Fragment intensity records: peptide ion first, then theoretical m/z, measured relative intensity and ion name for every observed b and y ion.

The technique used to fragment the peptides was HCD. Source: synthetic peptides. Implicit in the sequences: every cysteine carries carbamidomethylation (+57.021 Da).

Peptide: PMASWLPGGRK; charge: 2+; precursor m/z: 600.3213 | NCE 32
147.113 -- 11 y1
229.101 -- 42 b2
300.138 -- 29 b3
387.170 -- 14 b4
417.257 -- 4 y4
450.756 -- 2 y8^2+
486.275 -- 6 y9^2+
514.310 -- 100 y5
551.795 -- 6 y10^2+
573.249 -- 10 b5
627.394 -- 33 y6
686.333 -- 7 b6
813.473 -- 22 y7
900.505 -- 30 y8
971.542 -- 55 y9
1102.583 -- 14 y10

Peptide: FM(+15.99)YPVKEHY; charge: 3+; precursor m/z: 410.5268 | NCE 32
182.081 -- 54 y1
288.642 -- 2 y4^2+
295.111 -- 59 b2
319.140 -- 90 y2
338.177 -- 4 y5^2+
386.703 -- 100 y6^2+
391.699 -- 3 b6^2+
448.183 -- 34 y3
458.174 -- 38 b3
468.235 -- 21 y7^2+
541.752 -- 7 y8^2+
555.227 -- 4 b4
576.278 -- 61 y4
675.346 -- 32 y5
772.399 -- 99 y6
782.391 -- 2 b6
935.462 -- 5 y7

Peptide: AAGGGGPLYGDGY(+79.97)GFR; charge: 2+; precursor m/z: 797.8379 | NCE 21
143.081 -- 1 b2
175.119 -- 4 y1
257.124 -- 3 b4
314.146 -- 5 b5
371.167 -- 16 b6
379.209 -- 8 y3
468.220 -- 1 b7
581.304 -- 25 b8
612.758 -- 23 y10^2+
622.238 -- 3 y4
641.269 -- 18 y11^2+
669.779 -- 11 y12^2+
679.260 -- 20 y5
698.290 -- 19 y13^2+
726.801 -- 74 y14^2+
744.367 -- 45 b9
762.319 -- 12 y15^2+
794.287 -- 11 y6
801.389 -- 5 b10
851.308 -- 100 y7
916.416 -- 10 b11
1014.372 -- 45 y8
1127.456 -- 4 y9
1216.467 -- 4 b13
1224.509 -- 29 y10
1281.530 -- 10 y11
1338.551 -- 5 y12
1420.557 -- 2 b15
1452.594 -- 1 y14

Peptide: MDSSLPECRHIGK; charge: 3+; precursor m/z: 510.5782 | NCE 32
147.113 -- 6 y1
204.134 -- 24 y2
247.075 -- 31 b2
317.218 -- 10 y3
334.107 -- 4 b3
385.708 -- 6 y6^2+
450.229 -- 2 y7^2+
454.277 -- 4 y4
498.756 -- 100 y8^2+
555.298 -- 19 y9^2+
598.814 -- 14 y10^2+
610.378 -- 3 y5
642.330 -- 60 y11^2+
699.843 -- 74 y12^2+
770.409 -- 10 y6
899.452 -- 7 y7
996.504 -- 77 y8
1109.588 -- 2 y9

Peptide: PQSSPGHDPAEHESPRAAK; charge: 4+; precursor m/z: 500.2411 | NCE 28
226.119 -- 15 b2
315.190 -- 3 y6^2+
346.162 -- 13 b7^2+
379.711 -- 3 y7^2+
398.207 -- 10 y11^3+
400.183 -- 5 b4
403.675 -- 41 b8^2+
414.183 -- 5 b12^3+
448.241 -- 8 y8^2+
457.197 -- 10 b13^3+
482.236 -- 10 y13^3+
486.208 -- 5 b14^3+
512.762 -- 5 y9^2+
533.594 -- 26 y15^3+
542.341 -- 10 y5
548.281 -- 5 y10^2+
552.241 -- 8 b11^2+
554.257 -- 5 b6
562.605 -- 5 y16^3+
591.615 -- 31 y17^3+
596.807 -- 100 y11^2+
617.951 -- 3 b18^3+
634.301 -- 10 y18^3+
654.321 -- 21 y12^2+
722.850 -- 3 y13^2+
751.361 -- 5 y14^2+
758.416 -- 10 y7
799.887 -- 10 y15^2+
806.343 -- 3 b8
895.474 -- 3 y8

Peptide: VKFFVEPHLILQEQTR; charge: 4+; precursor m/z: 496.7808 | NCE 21
175.119 -- 6 y1
202.616 -- 4 y3^2+
228.171 -- 8 b2
267.138 -- 5 y4^2+
276.167 -- 30 y2
311.192 -- 2 b5^2+
331.167 -- 4 y5^2+
375.239 -- 2 b3
375.713 -- 5 b6^2+
404.225 -- 62 y3
441.932 -- 3 b11^3+
484.618 -- 9 b12^3+
488.272 -- 24 y12^3+
492.769 -- 25 b8^2+
522.307 -- 4 b4
527.633 -- 7 b13^3+
533.268 -- 78 y4
549.311 -- 30 b9^2+
605.853 -- 100 b10^2+
617.849 -- 5 y10^2+
621.376 -- 4 b5
661.326 -- 10 y5
662.395 -- 96 b11^2+
726.424 -- 40 b12^2+
731.904 -- 5 y12^2+
750.419 -- 4 b6
790.945 -- 10 b13^2+
984.530 -- 2 b8
1097.614 -- 2 b9

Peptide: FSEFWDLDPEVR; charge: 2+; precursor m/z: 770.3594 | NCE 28
175.119 -- 7 y1
235.108 -- 17 b2
274.187 -- 13 y2
364.150 -- 36 b3
500.283 -- 100 y4
511.219 -- 11 b4
615.310 -- 22 y5
697.298 -- 6 b5
728.394 -- 27 y6
812.325 -- 6 b6
843.421 -- 69 y7
1029.500 -- 74 y8
1040.436 -- 2 b8
1176.568 -- 34 y9
1305.611 -- 9 y10
1392.643 -- 5 y11

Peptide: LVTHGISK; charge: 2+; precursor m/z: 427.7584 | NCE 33
147.113 -- 46 y1
213.160 -- 24 b2
234.145 -- 32 y2
271.158 -- 19 y5^2+
321.682 -- 25 y6^2+
347.229 -- 5 y3
371.216 -- 12 y7^2+
404.250 -- 63 y4
508.288 -- 18 b5
541.309 -- 37 y5
621.372 -- 5 b6
642.357 -- 100 y6
741.425 -- 26 y7

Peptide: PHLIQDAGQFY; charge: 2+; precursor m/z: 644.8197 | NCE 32
182.081 -- 65 y1
235.119 -- 8 b2
329.150 -- 58 y2
348.203 -- 11 b3
388.208 -- 8 b7^2+
416.719 -- 4 b8^2+
461.287 -- 11 b4
480.749 -- 6 b9^2+
554.283 -- 2 b10^2+
589.346 -- 10 b5
704.373 -- 13 b6
775.410 -- 27 b7
832.431 -- 28 b8
960.490 -- 100 b9
1107.558 -- 14 b10

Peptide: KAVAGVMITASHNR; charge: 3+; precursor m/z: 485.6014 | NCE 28
175.119 -- 26 y1
200.139 -- 7 b2
213.614 -- 7 y3^2+
257.130 -- 10 y4^2+
289.162 -- 11 y2
292.649 -- 10 y5^2+
299.208 -- 7 b3
329.191 -- 5 b7^2+
343.172 -- 30 y6^2+
370.245 -- 11 b4
399.714 -- 13 y7^2+
426.221 -- 18 y3
427.266 -- 16 b5
436.257 -- 13 b9^2+
465.235 -- 13 y8^2+
513.253 -- 49 y4
526.335 -- 41 b6
543.280 -- 16 y10^2+
578.798 -- 26 y11^2+
584.290 -- 56 y5
628.332 -- 34 y12^2+
657.375 -- 69 b7
663.851 -- 44 y13^2+
685.338 -- 100 y6
770.459 -- 21 b8
798.422 -- 31 y7
929.462 -- 15 y8

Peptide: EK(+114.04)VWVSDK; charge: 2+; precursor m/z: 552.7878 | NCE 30
147.113 -- 30 y1
262.140 -- 23 y2
329.171 -- 3 b4^2+
349.172 -- 100 y3
372.188 -- 15 b2
448.240 -- 48 y4
471.256 -- 12 b3
488.267 -- 6 y7^2+
634.320 -- 82 y5
657.336 -- 2 b4
733.388 -- 83 y6
756.404 -- 7 b5
958.463 -- 2 b7
975.526 -- 3 y7

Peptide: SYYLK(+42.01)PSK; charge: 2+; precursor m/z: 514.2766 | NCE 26
147.113 -- 3 y1
234.145 -- 2 y2
251.103 -- 28 b2
331.198 -- 36 y3
389.229 -- 23 y6^2+
414.166 -- 13 b3
470.761 -- 3 y7^2+
501.303 -- 28 y4
527.250 -- 3 b4
614.387 -- 33 y5
697.356 -- 2 b5
777.451 -- 100 y6
940.514 -- 1 y7